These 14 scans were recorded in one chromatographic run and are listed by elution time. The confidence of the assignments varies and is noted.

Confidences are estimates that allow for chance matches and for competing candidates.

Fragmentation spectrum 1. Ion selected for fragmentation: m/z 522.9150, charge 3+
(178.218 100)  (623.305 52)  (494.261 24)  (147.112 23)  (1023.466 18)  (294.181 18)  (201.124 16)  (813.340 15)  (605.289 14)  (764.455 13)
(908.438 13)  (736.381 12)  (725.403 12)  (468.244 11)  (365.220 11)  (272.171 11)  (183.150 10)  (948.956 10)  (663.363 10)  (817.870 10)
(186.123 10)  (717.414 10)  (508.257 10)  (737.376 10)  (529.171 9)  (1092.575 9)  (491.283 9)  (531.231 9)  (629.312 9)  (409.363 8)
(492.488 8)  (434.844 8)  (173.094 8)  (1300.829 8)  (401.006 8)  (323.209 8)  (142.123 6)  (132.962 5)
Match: EATK(gg)N(deam)GDLEEAFK 0.90
Formula: C66H103N17O27; Taxon: Homo sapiens
Interpreted peaks: 147.112 -> y1 +K, 294.181 -> y2 +F, 365.220 -> y3 +A, 494.261 -> y4 +E, 623.305 -> y5 +E, 736.381 -> y6 +L, 908.438 -> y8 +GD, 1023.466 -> y9 +N(deam), 605.289 -> y5-H2O, 813.340 -> b7-H2O, 173.094 -> a2

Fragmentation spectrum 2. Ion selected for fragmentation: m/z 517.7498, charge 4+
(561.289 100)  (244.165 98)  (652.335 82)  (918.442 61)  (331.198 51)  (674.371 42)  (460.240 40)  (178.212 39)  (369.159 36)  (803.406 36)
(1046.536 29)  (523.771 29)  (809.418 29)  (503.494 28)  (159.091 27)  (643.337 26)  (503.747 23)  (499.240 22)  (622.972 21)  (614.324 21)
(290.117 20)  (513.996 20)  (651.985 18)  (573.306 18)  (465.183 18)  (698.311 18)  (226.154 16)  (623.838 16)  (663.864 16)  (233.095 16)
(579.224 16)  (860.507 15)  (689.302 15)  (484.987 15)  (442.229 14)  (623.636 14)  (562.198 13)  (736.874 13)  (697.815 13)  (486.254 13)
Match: GGS(-h2o)GSHNWGTVKDELTESPK 0.40 / GGSGS(-h2o)HNWGTVKDELTESPK 0.40 / none of these 0.20
Localization is not certain.
Taxon: Homo sapiens
Interpreted peaks (best match): 244.165 -> y2 +PK, 331.198 -> y3 +S, 460.240 -> y4 +E, 561.289 -> y5 +T, 674.371 -> y6 +L, 803.406 -> y7 +E, 918.442 -> y8 +D, 1046.536 -> y9 +K, 523.771 -> y9++, 573.306 -> y10++ +V, 652.335 -> y12++ +GT, 651.985 -> y18+++, 503.494 -> y19++++ +G, 465.183 -> b6, 233.095 -> b6++, 579.224 -> b7 +N, 290.117 -> b7++, 697.815 -> b14++, 226.154 -> y2-H2O, 442.229 -> y4-H2O, 643.337 -> y12-H2O++, 736.874 -> y13-NH3++, 562.198 -> b7-NH3, 689.302 -> b14-NH3++, 486.254 -> int KDEL, 159.091 -> imm(W), 503.747 -> y19++++ 13C, 698.311 -> b14++ 13C

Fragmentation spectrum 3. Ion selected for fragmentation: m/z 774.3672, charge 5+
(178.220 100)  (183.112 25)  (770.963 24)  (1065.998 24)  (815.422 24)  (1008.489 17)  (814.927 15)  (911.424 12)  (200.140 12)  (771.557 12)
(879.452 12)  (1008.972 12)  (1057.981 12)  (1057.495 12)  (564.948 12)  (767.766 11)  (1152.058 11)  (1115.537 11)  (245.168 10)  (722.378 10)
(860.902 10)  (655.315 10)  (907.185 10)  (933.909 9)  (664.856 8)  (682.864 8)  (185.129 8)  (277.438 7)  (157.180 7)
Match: QVDGDNSHVEMK(gg)LAVDEEENADNNTKANVTKPK(gg) 0.20 / QVDGDNSHVEMK(gg)LAVDEEENADNNTKANVTK(gg)PK 0.10 / QVDGDNSHVEMK(gg)LAVDEEENADNNTK(gg)ANVTKPK 0.05 / none of these 0.65
Localization is not certain.
Interpreted peaks (best match): 664.856 -> y11++, 722.378 -> y12++ +D, 814.927 -> y14++ +NA, 879.452 -> y15++ +E, 1008.489 -> y17++ +EE, 1065.998 -> y18++ +D, 1115.537 -> y19++ +V, 1057.495 -> y18-NH3++, 860.902 -> b15-NH3++, 200.140 -> a2, 770.963 -> precursor-NH3^5, 815.422 -> y14++ 13C

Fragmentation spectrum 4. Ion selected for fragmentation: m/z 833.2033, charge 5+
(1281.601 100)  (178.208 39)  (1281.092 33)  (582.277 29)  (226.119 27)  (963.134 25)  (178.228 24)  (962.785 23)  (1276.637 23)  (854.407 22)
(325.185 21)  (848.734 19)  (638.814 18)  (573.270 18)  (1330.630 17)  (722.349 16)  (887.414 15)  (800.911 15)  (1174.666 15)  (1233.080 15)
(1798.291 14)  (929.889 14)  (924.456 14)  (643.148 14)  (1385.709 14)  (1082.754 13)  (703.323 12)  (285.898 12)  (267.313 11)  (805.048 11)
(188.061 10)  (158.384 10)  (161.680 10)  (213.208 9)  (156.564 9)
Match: SDVTHHAVTSQLPQVPAGAGSRPIGEQEEEEYETK(gg)GGR as its M+1 isotope 0.60 / none of these 0.40
Interpreted peaks: 924.456 -> y7, 1281.092 -> y23++, 854.407 -> y23+++, 1330.630 -> y24++ +V, 887.414 -> y24+++, 582.277 -> b11++, 1276.637 -> b12 +L, 638.814 -> b12++, 800.911 -> b15++ +PQV, 573.270 -> b11-H2O++, 226.119 -> int PAG, 325.185 -> int PQV, 1281.601 -> y23++ 13C

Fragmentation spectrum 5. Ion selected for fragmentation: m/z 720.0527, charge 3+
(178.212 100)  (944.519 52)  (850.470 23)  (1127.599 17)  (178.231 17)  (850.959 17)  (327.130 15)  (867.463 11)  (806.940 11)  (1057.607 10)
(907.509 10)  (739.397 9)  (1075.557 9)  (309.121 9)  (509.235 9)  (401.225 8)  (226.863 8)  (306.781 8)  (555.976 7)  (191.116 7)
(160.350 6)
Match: ESQISAEIELLPTNDK(gg)KK as its M+1 isotope 0.30 / ESQISAEIELLPTNDKK(gg)K as its M+1 isotope 0.30 / none of these 0.40
Localization is not certain.
Interpreted peaks (best match): 944.519 -> y7, 1057.607 -> y8 +L, 806.940 -> y13++, 850.470 -> y14++ +S, 327.130 -> b3-H2O

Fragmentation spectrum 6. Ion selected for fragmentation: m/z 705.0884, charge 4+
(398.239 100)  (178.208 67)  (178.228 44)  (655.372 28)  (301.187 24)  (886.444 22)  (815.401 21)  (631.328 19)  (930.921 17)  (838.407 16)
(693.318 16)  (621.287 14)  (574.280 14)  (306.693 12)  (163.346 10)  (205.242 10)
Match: TAK(gg)GDLHYFIN(deam)GQDQGAAC(cam)SGLPPGK 0.80 / none of these 0.20
Interpreted peaks: 301.187 -> y3 +PGK, 398.239 -> y4 +P, 655.372 -> y7 +SGL, 815.401 -> y8 +C(cam), 886.444 -> y9 +A, 693.318 -> y14++, 574.280 -> b9++, 930.921 -> b16++

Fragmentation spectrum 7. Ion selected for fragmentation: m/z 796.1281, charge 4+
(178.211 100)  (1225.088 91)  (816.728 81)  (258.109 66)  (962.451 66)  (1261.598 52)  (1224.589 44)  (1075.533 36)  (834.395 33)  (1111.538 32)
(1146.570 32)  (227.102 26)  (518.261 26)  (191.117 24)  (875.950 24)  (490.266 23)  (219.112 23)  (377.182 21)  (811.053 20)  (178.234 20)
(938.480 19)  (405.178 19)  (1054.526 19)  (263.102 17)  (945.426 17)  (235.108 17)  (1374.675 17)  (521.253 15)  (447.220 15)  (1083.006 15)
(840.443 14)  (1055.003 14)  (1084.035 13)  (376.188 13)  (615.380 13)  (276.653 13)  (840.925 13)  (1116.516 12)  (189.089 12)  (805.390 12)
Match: not identified

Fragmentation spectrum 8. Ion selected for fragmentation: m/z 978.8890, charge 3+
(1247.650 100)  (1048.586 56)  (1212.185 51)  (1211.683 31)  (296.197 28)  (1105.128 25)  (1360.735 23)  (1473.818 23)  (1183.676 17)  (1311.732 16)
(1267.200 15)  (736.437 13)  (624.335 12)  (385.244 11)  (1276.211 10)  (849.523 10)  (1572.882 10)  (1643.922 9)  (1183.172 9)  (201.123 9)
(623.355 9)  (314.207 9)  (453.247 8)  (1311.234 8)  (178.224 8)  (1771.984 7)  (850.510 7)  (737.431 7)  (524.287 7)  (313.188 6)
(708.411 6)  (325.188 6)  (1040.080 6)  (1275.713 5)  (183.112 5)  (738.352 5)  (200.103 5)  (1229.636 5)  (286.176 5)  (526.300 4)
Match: none found

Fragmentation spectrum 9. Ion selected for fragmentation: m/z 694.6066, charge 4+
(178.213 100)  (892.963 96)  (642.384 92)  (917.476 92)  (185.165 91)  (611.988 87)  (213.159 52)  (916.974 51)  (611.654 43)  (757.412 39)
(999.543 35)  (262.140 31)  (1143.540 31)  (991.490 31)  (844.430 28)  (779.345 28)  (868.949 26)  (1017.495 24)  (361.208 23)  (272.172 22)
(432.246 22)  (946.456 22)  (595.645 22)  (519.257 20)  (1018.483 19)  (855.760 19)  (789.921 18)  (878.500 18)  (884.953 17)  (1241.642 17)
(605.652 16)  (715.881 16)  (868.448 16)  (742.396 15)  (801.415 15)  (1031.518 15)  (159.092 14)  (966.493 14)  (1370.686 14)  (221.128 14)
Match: VLMEK(gg)EFPGFLENQK(gg)DPLAVDK 0.85 / none of these 0.15
Formula: C124H195N31O39S; Taxon: Homo sapiens
Interpreted peaks: 262.140 -> y2 +DK, 361.208 -> y3 +V, 432.246 -> y4 +A, 642.384 -> y6 +PL, 757.412 -> y7 +D, 999.543 -> y8 +K(gg), 1241.642 -> y10 +NQ, 1370.686 -> y11 +E, 742.396 -> y12++ +L, 892.963 -> y15++ +PGF, 595.645 -> y15+++, 966.493 -> y16++ +F, 213.159 -> b2 +VL, 844.430 -> b6, 991.490 -> b7 +F, 185.165 -> a2, 519.257 -> int K(gg)EF

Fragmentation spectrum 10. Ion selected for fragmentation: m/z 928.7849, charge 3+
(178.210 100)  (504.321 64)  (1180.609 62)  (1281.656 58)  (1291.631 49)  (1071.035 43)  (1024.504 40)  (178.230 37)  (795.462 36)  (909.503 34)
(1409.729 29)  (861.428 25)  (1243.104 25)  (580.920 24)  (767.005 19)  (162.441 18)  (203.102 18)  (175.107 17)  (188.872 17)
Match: TTPTGWTLDQ(deam)C(cam)IQTGVDNPGHPFIK 0.75 / none of these 0.25
Interpreted peaks: 504.321 -> y4, 795.462 -> y7 +PGH, 909.503 -> y8 +N, 1024.504 -> y9 +D, 1180.609 -> y11 +GV, 1281.656 -> y12 +T, 1409.729 -> y13 +Q, 1071.035 -> y19++, 1243.104 -> y22++ +TGW, 1291.631 -> y23++ +P, 861.428 -> y23+++, 203.102 -> b2 +TT, 175.107 -> a2

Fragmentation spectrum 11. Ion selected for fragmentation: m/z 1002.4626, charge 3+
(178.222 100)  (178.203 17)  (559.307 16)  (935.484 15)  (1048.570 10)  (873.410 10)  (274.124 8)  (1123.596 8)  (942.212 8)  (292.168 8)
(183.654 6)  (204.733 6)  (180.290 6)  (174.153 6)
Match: AGEMELK(gg)PFNGEDYTC(cam)ITFQPDLSK as its M+1 isotope 0.60 / none of these 0.40
Interpreted peaks: 559.307 -> y5, 935.484 -> y8 +TFQ, 1048.570 -> y9 +I, 873.410 -> b7

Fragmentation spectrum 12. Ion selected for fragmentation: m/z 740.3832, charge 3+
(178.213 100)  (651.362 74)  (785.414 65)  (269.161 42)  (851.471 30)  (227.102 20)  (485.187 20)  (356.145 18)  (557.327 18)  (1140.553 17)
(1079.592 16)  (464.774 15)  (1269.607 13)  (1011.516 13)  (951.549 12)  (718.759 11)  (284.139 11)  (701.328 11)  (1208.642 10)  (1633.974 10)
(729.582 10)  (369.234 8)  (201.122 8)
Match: LK(gg)AASEAPEEEVSLPWVHL 0.90
Formula: C100H155N25O32; Taxon: Homo sapiens
Interpreted peaks: 269.161 -> y2 +HL, 651.362 -> y5 +PWV, 851.471 -> y7 +SL, 1079.592 -> y9 +EV, 1208.642 -> y10 +E, 785.414 -> b7, 1011.516 -> b9 +PE, 1140.553 -> b10 +E, 1269.607 -> b11 +E, 201.122 -> int SL, 227.102 -> int PE, 284.139 -> int PW, 356.145 -> int PEE, 485.187 -> int PEEE

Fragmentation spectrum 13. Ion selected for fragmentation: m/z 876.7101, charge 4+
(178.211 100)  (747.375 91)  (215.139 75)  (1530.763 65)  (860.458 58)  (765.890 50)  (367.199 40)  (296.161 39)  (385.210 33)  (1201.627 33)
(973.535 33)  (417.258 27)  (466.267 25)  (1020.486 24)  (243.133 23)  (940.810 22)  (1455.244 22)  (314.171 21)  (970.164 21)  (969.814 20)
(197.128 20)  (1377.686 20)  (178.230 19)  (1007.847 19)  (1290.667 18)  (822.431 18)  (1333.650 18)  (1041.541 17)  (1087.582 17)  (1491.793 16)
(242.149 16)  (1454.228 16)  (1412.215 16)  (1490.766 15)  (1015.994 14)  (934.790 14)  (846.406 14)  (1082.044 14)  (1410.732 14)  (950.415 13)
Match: EIAAVISPELEHLDK(gg)TLPTMNNLISQDK(gg)R 0.35 / none of these 0.65
Interpreted peaks: 417.258 -> y2 +K(gg)R, 747.375 -> y5 +SQD, 860.458 -> y6 +I, 973.535 -> y7 +L, 1087.582 -> y8 +N, 1201.627 -> y9 +N, 1530.763 -> y12 +PTM, 765.890 -> y12++, 822.431 -> y13++ +L, 1410.732 -> y22++, 940.810 -> y22+++, 1454.228 -> y23++ +S, 969.814 -> y23+++, 243.133 -> b2 +EI, 314.171 -> b3 +A, 385.210 -> b4 +A, 296.161 -> b3-H2O, 367.199 -> b4-H2O, 466.267 -> b5-H2O, 215.139 -> a2, 242.149 -> int AAV

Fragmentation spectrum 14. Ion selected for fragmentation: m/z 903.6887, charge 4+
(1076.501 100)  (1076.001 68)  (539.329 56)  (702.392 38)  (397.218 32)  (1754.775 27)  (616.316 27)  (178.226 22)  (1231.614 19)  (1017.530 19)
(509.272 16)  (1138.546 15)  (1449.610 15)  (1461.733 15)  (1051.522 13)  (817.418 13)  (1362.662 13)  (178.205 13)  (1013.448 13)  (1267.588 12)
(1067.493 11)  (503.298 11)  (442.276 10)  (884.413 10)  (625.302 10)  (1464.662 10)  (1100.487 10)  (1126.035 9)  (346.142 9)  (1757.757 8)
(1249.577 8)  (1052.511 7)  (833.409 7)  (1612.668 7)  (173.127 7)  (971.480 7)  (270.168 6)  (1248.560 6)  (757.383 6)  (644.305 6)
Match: FLK(gg)SGDAAIVDMVPGK(gg)PMC(cam)VESFSDYPPLGR 0.50 / none of these 0.50
Interpreted peaks: 442.276 -> y4, 539.329 -> y5 +P, 270.168 -> y5++, 702.392 -> y6 +Y, 817.418 -> y7 +D, 1051.522 -> y9 +FS, 1138.546 -> y10 +S, 1267.588 -> y11 +E, 1754.775 -> y15, 1076.001 -> y18++ +PGK(gg), 1248.560 -> y21++ +DMV, 503.298 -> b3 +FLK(gg), 833.409 -> b7, 1017.530 -> b9 +AI, 509.272 -> b9++, 1231.614 -> b11 +VD, 616.316 -> b11++, 1362.662 -> b12 +M, 1461.733 -> b13 +V, 1249.577 -> y11-H2O, 625.302 -> y11-H2O++, 1067.493 -> y18-NH3++, 346.142 -> int VDM, 397.218 -> int PGK(gg), 1076.501 -> y18++ 13C

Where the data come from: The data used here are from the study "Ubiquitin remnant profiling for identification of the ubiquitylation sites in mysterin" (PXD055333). The sample was sourced from Homo sapiens. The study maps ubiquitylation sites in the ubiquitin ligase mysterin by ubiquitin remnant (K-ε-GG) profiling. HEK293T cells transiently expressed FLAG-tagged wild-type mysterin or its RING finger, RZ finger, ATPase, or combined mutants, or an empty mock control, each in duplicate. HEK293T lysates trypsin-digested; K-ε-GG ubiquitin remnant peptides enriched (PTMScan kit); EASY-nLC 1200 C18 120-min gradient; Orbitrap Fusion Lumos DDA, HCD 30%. The proteins were cleaved with trypsin. Fragment spectra were generated by HCD and measured on Orbitrap Fusion Lumos.